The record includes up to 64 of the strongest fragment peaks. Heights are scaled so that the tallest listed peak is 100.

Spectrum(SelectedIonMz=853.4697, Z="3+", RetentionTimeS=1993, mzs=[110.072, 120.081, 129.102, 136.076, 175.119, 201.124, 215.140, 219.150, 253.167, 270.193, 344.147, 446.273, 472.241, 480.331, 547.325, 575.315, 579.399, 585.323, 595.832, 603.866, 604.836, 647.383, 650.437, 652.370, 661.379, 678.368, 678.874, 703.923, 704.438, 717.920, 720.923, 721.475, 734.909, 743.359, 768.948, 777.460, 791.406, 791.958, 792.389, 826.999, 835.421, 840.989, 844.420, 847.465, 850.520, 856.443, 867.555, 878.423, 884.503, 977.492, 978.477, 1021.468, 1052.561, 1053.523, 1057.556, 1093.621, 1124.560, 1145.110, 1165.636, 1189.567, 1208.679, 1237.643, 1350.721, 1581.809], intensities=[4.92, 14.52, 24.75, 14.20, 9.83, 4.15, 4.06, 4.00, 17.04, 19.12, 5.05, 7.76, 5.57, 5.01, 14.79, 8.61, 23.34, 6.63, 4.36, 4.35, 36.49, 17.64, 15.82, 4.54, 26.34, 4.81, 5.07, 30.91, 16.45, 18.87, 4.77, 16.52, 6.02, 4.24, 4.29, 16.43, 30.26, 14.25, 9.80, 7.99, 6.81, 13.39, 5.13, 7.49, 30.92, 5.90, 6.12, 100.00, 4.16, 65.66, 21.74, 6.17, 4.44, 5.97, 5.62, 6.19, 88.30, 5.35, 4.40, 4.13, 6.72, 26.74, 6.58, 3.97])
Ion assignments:
175.119 → y(1) +R
446.273 → y(4) +SAI
575.315 → y(5) +E
878.423 → y(8) +SSE
977.492 → y(9) +V
1124.560 → y(10) +F
1237.643 → y(11) +L
1350.721 → y(12) +L
1145.110 → y(21)^2+
270.193 → b(2) +LR
480.331 → b(4) +PL
579.399 → b(5) +V
650.437 → b(6) +A
721.475 → b(7) +A
850.520 → b(8) +E
547.325 → b(10)^2+ +KD
604.836 → b(11)^2+ +D
661.379 → b(12)^2+ +L
717.920 → b(13)^2+ +L
840.989 → b(15)^2+ +FV
884.503 → b(16)^2+ +S
253.167 → b(2)-17
595.832 → b(11)-18^2+
652.370 → b(12)-18^2+
847.465 → precursor-18^3+
344.147 → DDL internal
472.241 → KDDL internal
120.081 → Imm-F
Peptide call: LRPLVAAEKDDLLFVSSEESAIR, probability 99%
PTMs: none | Monoisotopic mass: 2557.3752 Da | Error: +4.7 ppm | Explained intensity: 64% | Bond coverage: 16 of 22 | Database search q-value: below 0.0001 | Species: Methanococcus maripaludis | Order not shown by the fragments: L1-R2, P3-L4, K9-D10, S17-E18, S20-I22

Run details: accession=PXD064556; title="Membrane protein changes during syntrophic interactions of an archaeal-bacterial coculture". Organisms in this study: Nitratidesulfovibrio vulgaris str. Hildenborough and Methanococcus maripaludis S2. The proteins were cleaved with trypsin. Fragmentation by HCD; spectra measured on Orbitrap Exploris 480.